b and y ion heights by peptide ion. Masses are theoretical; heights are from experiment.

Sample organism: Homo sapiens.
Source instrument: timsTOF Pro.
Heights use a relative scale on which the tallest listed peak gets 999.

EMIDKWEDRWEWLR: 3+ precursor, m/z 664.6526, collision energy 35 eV
473.256	999	y6++
530.770	488	y7++
595.291	810	y8++
688.331	645	y9++
752.378	220	y10++
809.892	787	y11++
866.434	904	y12++
931.954	692	y13++

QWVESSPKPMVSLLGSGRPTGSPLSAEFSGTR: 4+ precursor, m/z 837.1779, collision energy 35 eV
315.145	771	b2
333.188	320	y3
414.214	640	b3
532.772	597	y10++
543.256	49	b4
567.289	358	y5
630.288	288	b5
635.318	299	b11++
678.834	749	b12++
696.331	777	y6
717.320	299	b6
735.376	614	b13++
767.368	271	y7
791.919	657	b14++
810.410	614	y16++
820.429	608	b15++
853.926	461	y17++
854.400	841	y8
882.437	923	y18++
938.979	999	y19++
942.468	342	b8
967.484	282	y9
970.507	727	b18++
995.521	337	y20++
1039.037	429	y21++
1039.521	320	b9
1088.572	494	y22++
1202.618	337	y24++
1290.168	310	b25++

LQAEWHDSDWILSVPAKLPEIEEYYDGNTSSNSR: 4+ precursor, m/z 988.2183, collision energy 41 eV
463.226	72	y4
550.258	344	y5
651.306	392	y6
691.312	551	b11++
765.349	224	y7
791.370	360	b13++
822.370	431	y8
930.898	576	y16++
937.397	711	y9
988.997	496	b17++
1082.454	440	b9
1100.460	312	y10
1135.532	719	y20++
1158.587	999	b20++
1581.733	72	b13

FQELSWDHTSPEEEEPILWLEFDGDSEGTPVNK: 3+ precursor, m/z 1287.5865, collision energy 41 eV
457.277	484	y4
744.389	761	y7
831.421	146	y8
922.884	999	b15++
1003.469	500	y10
1084.495	361	b18++
1118.496	461	y11
1177.534	507	b19++
1234.076	661	b20++
1478.180	768	y26++
1702.741	446	b29++

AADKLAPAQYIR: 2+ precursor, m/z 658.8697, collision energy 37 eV
386.203	525	b4
499.287	668	b5
570.325	415	b6
650.362	363	y5
747.415	279	y6
818.452	999	y7
866.473	201	b9
931.536	532	y8
1029.536	422	b10
1059.631	597	y9
1174.658	350	y10

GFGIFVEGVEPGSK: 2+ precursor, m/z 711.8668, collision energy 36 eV
375.203	747	b4
388.219	652	y4
673.352	536	y7
750.382	599	b7
802.394	999	y8
901.463	389	y9
1035.515	683	b10
1048.531	536	y10